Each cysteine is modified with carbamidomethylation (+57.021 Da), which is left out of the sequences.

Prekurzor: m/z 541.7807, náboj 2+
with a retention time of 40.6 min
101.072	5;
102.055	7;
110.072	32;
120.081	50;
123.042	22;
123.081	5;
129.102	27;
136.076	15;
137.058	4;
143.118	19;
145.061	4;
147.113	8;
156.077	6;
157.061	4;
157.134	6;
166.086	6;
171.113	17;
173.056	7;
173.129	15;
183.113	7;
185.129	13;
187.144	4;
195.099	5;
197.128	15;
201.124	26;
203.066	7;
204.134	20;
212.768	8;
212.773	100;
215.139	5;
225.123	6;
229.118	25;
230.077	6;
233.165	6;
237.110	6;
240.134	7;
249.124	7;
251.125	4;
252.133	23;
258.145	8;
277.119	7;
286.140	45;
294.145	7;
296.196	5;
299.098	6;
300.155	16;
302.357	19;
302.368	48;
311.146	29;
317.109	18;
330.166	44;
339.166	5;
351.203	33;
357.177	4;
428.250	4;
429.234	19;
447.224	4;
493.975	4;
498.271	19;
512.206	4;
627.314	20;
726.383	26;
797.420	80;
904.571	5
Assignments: y1 = 147.113, y2 = 204.134, y3 = 351.203, y4 = 498.271, y5 = 627.314, y6 = 726.383, y7 = 797.420, b2 = 173.056, b3 = 286.140, b4 = 357.177, y1-H2O = 129.102, b4-H2O = 339.166, a2 = 145.061, a3 = 258.145, internal-AVE = 300.155, internal-AVEF = 447.224, immonium E = 102.055, immonium F = 120.081
Ranked matches: {"DGIAVEFFGK": "99%"}
Modified residues: none; Chemical formula: C51H75N11O15; Calculated monoisotopic mass: 1081.5444 Da; Precursor error: +2.2 ppm; Cleavages seen: 8 of 9; Stretches of unproven order: D1-G2

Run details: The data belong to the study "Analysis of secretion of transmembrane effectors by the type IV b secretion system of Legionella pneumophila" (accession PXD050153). The biological material was derived from Legionella pneumophila. The digesting enzyme was trypsin. Acquisition: HCD on Q Exactive.